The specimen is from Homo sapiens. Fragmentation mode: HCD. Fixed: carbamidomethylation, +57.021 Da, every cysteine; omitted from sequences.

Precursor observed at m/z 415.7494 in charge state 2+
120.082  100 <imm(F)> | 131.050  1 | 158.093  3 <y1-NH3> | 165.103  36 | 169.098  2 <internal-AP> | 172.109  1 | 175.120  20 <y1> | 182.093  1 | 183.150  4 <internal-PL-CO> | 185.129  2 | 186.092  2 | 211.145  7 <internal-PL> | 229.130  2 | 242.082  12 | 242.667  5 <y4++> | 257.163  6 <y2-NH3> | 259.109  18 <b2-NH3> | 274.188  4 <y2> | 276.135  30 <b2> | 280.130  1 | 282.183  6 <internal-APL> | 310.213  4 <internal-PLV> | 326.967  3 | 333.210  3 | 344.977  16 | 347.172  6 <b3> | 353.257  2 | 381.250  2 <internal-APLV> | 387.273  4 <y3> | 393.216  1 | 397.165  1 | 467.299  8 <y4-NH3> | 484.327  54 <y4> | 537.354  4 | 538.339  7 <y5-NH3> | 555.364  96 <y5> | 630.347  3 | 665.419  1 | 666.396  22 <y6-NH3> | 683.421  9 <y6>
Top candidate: FQAPLVR
Confidence: 0.99
Other contenders: none
Modifications: none | Formula: C39H63N11O9 | Calculated mass: 829.4810 Da | Precursor error: +3.9 ppm | Precursor neutral mass: 829.484 Da | Residues whose order the peaks leave open: none